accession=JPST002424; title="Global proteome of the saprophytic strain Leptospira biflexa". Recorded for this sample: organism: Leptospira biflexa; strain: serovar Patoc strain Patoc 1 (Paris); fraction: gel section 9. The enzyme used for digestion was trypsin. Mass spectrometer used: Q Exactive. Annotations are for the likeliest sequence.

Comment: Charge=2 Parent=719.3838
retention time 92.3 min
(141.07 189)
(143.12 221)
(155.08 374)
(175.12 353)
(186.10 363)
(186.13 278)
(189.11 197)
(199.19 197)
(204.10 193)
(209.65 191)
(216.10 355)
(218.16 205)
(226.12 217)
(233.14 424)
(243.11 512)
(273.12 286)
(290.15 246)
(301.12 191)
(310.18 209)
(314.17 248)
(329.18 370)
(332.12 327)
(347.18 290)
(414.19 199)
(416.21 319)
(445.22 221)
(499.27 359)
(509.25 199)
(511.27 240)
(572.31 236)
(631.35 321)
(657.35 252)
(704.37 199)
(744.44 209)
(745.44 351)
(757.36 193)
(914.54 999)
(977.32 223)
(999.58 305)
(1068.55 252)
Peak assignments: [(175.12, "y1"), (290.15, "y2"), (329.18, "b3"), (273.12, "y2-NH3")]
Candidates, best first:
* LTNGKVFDSSVDR (probable, 90%)
Mods: none; Precursor mass error: +18.8 ppm; Explained intensity: 11%; Bond coverage: 3 of 12; Observed mass: 1436.753 Da